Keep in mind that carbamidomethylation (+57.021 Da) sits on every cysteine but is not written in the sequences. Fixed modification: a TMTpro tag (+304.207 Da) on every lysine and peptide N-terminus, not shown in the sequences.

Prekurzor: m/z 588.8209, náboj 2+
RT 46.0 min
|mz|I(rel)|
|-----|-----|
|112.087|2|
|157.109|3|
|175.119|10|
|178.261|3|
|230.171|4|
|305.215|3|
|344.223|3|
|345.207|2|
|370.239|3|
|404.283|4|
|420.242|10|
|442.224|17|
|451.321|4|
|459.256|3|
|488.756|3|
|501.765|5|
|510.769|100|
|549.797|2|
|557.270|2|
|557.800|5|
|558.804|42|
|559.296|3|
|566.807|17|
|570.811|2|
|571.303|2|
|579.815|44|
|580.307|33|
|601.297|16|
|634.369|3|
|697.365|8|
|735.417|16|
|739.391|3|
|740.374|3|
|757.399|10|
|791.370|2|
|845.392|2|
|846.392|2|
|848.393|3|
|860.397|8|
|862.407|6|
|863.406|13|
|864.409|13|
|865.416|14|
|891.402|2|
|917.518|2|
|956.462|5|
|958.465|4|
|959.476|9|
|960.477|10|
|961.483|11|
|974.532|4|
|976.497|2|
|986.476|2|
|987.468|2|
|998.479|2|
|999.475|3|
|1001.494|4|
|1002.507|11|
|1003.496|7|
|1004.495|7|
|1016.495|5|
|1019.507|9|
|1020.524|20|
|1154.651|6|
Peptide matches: {"DTFAALGR, carrying a sodium ion in place of a proton (+21.982 Da) at an undetermined site": "speculative, 25%"}
Assignments:
* 112.087 = immonium R-NH3
* 157.109 = y1-H2O
* 175.119 = y1
* 305.215 = intact tag
* 442.224 = b1
* 579.815 = prec-H2O++
* 580.307 = prec-NH3++
* 634.369 = y6
* 735.417 = y7

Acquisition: The sample originates from Mus musculus. Sample details: material: heart. Digestion was done with trypsin. Precursors were fragmented using HCD; instrument: Orbitrap Fusion Lumos.